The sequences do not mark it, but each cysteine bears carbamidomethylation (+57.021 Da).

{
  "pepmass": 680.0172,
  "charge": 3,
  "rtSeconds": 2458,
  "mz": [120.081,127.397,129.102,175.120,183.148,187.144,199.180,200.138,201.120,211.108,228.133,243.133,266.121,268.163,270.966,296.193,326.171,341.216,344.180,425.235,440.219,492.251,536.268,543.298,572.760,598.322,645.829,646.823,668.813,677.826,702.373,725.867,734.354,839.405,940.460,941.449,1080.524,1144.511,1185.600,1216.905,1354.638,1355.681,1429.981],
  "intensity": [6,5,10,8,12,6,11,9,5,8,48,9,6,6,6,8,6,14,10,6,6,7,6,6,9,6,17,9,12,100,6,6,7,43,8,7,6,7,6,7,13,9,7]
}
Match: LNLETIPLGM(ox)TPSGHTNAR (strong)
PTMs: oxidation on M10
Error: -0.8 ppm
Intensity explained: 64%
Bonds covered: 7 of 18
From protein: DiSHevelled related (dsh-2, Q18239)
Protein's organism: Caenorhabditis elegans
Observed mass: 2037.030 Da
Peak assignments:
mz,ion
175.120,y1
839.405,y8
940.460,y9
1144.511,y11
572.760,y11^2+
1354.638,y13
677.826,y13^2+
228.133,b2
341.216,b3
645.829,y13-CH4SO^2+
668.813,y13-H2O^2+
211.108,b2-NH3
200.138,a2
243.133,int. LE
268.163,int. PLG
326.171,int. LET-H2O
344.180,int. LET

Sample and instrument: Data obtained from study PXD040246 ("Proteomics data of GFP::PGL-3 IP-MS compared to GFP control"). The sample originates from Caenorhabditis elegans. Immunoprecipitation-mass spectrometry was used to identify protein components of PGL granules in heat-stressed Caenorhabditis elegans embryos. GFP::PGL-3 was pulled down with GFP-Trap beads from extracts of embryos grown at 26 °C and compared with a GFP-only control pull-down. Experimental condition: material: embryos; treatment: heat stress (26 °C); extract: GFP-Trap immunoprecipitation. Protease for the digest: trypsin. The instrument was Orbitrap Exploris 480, and the fragmentation method was HCD.